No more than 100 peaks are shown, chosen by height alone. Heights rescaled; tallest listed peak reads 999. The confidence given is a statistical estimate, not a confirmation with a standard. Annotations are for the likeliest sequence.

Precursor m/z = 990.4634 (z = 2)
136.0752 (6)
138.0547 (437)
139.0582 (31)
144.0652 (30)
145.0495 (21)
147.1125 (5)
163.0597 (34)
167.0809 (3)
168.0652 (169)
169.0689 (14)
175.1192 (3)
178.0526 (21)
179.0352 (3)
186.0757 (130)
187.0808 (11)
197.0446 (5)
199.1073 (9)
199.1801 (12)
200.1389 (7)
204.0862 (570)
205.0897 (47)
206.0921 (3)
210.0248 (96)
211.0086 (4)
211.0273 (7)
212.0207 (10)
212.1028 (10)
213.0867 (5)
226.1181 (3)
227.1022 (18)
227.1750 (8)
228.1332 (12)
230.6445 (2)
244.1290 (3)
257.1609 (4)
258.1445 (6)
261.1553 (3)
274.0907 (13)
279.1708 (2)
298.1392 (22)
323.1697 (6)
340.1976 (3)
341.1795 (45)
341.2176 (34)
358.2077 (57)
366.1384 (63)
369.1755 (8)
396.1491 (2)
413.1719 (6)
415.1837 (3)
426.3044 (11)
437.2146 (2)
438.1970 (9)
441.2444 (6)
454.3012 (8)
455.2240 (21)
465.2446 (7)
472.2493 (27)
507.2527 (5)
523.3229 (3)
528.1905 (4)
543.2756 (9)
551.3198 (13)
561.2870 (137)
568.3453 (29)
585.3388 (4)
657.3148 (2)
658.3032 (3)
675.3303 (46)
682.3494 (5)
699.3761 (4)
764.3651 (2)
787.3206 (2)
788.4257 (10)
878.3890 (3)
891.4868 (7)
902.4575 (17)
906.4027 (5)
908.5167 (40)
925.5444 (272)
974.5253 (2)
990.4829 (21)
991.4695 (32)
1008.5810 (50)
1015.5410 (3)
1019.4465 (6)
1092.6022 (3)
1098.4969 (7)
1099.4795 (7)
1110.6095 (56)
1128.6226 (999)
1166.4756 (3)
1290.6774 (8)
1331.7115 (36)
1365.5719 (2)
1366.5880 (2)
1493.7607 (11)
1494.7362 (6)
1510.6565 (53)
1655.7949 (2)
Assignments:
138.05: HexNAc fragment
139.06: HexNAc fragment isotope
144.07: HexNAc fragment
168.07: HexNAc-2H2O
169.07: HexNAc-2H2O isotope
186.08: HexNAc-H2O
187.08: HexNAc-H2O isotope
199.18: a2
200.14: internal LN-CO
204.09: HexNAc
205.09: HexNAc isotope
206.09: HexNAc 2nd isotope
212.10: internal NP
228.13: internal LN
340.20: y3-H2O
341.18: y3-NH3
341.22: b3
358.21: y3
366.14: HexHexNAc
455.22: y4-NH3
472.25: y4
551.32: b5-NH3
568.35: b5
925.54: Y0
1128.62: Y1
1331.71: Y2
1493.76: Y3
Proposed sequence: LLNINPN[+1054.3700]K, probability 90%
Theoretical neutral mass: 1978.9093 Da
Mass error: +1.5 ppm
Protein match: Lysosome-associated membrane glycoprotein 1 (LAMP1, P11279)
Location: 255-262
Residues the ladder does not order: L1-N3, P6-K8

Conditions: Organism(s): Homo sapiens. Sample details: material: eccrine sweat; clinical group: healthy. Peptides were generated by digestion with trypsin. Instrument used: Q Exactive Plus. Charge deconvolution was applied to those fragments whose charge was readable.